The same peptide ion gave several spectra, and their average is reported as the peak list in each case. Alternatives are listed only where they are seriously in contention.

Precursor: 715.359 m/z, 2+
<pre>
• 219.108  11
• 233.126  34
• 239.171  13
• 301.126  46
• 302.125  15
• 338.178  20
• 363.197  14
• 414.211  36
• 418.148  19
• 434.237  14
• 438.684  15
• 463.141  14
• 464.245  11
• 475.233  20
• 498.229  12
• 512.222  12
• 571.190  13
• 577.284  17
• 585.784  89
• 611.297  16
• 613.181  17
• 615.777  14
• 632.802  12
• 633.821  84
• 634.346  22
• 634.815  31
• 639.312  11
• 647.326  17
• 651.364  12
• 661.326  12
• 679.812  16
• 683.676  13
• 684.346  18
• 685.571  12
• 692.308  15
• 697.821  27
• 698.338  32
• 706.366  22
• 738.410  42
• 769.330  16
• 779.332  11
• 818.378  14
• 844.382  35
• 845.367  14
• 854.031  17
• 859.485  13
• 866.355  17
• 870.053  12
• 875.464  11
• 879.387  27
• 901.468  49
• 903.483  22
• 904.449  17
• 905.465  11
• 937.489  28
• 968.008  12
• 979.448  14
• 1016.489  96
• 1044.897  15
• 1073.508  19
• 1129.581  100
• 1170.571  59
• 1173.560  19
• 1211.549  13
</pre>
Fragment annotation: y_2 +YR at 338.178 | y_5 +SLL at 651.364 | y_6 +S at 738.410 | y_7 +Y at 901.468 | y_8 +D at 1016.489 | y_9 +L at 1129.581 | y_10(2+) +H at 633.821 | b_2 +YH at 301.126 | b_3 +L at 414.211 | b_5 +DY at 692.308 | b_6 +S at 779.332 | b_7 +S at 866.355 | b_8 +L at 979.448 | y_3-NH3 at 434.237 | y_5-NH3 at 634.346 | b_2 M+1 at 302.125
Call: YHLDYSSLLYR
Estimated confidence: 99%
Share of listed intensity explained: 39%
Bonds covered: 9 of 10
Order taken from the database: Y10-R11

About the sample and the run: Species of origin: Zea mays. Dissociation method: CID.